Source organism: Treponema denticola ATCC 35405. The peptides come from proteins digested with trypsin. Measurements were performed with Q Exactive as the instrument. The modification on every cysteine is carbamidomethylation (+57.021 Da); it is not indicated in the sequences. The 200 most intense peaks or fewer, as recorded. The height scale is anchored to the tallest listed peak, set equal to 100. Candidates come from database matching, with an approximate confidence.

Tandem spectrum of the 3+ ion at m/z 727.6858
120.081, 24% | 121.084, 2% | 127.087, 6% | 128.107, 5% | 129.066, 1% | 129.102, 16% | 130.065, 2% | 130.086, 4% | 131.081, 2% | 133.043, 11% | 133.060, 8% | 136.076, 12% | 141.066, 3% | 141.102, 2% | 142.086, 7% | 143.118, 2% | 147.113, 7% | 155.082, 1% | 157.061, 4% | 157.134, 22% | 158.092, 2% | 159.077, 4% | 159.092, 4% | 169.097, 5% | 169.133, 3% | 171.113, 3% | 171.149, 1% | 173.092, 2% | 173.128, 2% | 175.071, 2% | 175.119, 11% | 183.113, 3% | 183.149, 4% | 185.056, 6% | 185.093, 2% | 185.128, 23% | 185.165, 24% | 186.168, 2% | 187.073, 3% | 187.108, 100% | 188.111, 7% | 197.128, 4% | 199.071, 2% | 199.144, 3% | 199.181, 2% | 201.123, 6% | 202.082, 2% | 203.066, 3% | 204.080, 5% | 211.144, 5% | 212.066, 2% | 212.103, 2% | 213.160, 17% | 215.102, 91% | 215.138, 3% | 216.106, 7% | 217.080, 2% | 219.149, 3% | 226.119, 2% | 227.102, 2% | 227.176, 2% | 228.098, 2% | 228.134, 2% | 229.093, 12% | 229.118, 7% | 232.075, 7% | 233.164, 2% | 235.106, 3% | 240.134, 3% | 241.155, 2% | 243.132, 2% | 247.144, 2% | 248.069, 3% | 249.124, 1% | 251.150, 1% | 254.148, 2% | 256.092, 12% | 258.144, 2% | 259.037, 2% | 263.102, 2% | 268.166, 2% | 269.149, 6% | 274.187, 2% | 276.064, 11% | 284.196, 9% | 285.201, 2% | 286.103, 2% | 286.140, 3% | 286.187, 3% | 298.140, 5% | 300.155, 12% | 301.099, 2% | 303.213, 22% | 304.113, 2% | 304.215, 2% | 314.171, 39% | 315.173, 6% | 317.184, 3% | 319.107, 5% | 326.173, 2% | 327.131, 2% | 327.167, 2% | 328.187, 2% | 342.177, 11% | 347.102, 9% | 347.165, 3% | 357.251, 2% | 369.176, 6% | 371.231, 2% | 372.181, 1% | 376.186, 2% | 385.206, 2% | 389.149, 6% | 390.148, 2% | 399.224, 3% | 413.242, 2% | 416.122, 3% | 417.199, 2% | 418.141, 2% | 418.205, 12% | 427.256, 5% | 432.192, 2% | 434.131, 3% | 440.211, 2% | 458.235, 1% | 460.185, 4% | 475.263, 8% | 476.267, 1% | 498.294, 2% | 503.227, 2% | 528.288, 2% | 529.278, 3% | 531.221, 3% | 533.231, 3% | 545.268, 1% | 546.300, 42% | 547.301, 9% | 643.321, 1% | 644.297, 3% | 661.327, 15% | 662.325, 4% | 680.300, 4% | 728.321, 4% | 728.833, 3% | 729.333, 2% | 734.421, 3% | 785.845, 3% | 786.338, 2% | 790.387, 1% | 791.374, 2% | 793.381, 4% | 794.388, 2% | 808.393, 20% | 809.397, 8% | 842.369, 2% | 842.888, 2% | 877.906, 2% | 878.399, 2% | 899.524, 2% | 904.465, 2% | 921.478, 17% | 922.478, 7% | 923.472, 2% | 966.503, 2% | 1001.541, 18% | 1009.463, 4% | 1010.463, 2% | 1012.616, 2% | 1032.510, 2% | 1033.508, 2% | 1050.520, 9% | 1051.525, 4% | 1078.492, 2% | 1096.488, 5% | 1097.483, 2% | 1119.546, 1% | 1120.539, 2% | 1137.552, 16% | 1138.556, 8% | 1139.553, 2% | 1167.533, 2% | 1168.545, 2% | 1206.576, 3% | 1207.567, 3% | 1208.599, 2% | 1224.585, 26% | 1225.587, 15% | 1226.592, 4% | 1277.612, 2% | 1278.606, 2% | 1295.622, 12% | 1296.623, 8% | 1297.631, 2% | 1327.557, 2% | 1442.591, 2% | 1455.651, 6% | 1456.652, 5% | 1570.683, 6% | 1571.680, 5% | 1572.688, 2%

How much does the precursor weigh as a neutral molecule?
2180.036 Da [(m/z − 1.00728) × 3].

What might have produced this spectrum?
DVVIALDCASSELFDAGDRK
Estimated confidence: confident

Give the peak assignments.
imm(F) at 120.081; imm(F) M+1 at 121.084; int(AG) at 129.066; y1-18 at 129.102; y1-17 at 130.086; int(AS-28) at 131.081; imm(C(cam)) at 133.043; int(AS-18) at 141.066; y1 at 147.113; int(SS-18) at 157.061; int(IA-28) at 157.134; int(AS) at 159.077; int(VV-28) at 171.149; int(SS) at 175.071; int(IA) at 185.128; int(VI-28) at 185.165; int(VI-28) M+1 at 186.168; a2 at 187.108; a2 M+1 at 188.111; int(SE-18) at 199.071; int(VV) at 199.144; int(LD-28) at 201.123; int(CA-28) at 204.080; int(VI) at 213.160; b2 at 215.102; int(EL-28) at 215.138; b2 M+1 at 216.106; int(SE) at 217.080; int(LD) at 229.118; int(CA) at 232.075; int(FD-28) at 235.106; int(EL) at 243.132; int(DC-28) at 248.069; int(FD) at 263.102; int(DC) at 276.064; int(VIA) at 284.196; y2-18 at 285.201; int(SSE-18) at 286.103; y2-17 at 286.187; int(ALD) at 300.155; int(CAS-18) at 301.099; y2 at 303.213; int(SSE) at 304.113; y2 M+1 at 304.215; b3 at 314.171; b3 M+1 at 315.173; int(CAS) at 319.107; int(DCA) at 347.102; int(LFD) at 376.186; int(LDC) at 389.149; int(IALD) at 413.242; int(SSEL) at 417.199; b4 at 427.256; int(DCAS) at 434.131; y4-17 at 458.235; int(ALDC) at 460.185; y4 at 475.263; y4 M+1 at 476.267; b5 at 498.294; y5-18 at 528.288; y5-17 at 529.278; y5 at 546.300; y5 M+1 at 547.301; y6-18 at 643.321; y6-17 at 644.297; y6 at 661.327; y6 M+1 at 662.325; y14^2+ at 785.845; y7-18 at 790.387; y7-17 at 791.374; y7 at 808.393; y7 M+1 at 809.397; y16^2+ at 877.906; y8 at 921.478; y8 M+1 at 922.478; b19-17^2+ at 1009.463; y9-18 at 1032.510; y9-18 M+1 at 1033.508; y9 at 1050.520; y9 M+1 at 1051.525; y10-18 at 1119.546; y10 at 1137.552; y10 M+1 at 1138.556; y10 M+2 at 1139.553; y11-18 at 1206.576; y11-17 at 1207.567; y11 at 1224.585; y11 M+1 at 1225.587; y11 M+2 at 1226.592; y12-18 at 1277.612; y12-18 M+1 at 1278.606; y12 at 1295.622; y12 M+1 at 1296.623; y12 M+2 at 1297.631; y13 at 1455.651; y13 M+1 at 1456.652; y14 at 1570.683; y14 M+1 at 1571.680; y14 M+2 at 1572.688

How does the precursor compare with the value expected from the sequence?
m/z calculated: 727.6879. Resulting error: -2.9 ppm.

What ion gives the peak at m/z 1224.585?
m/z 1224.585, ion y11, the last 11 residues (SSELFDAGDRK), charge 1+.

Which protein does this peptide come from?
Enolase (eno, Q73P50), residues 235 to 254.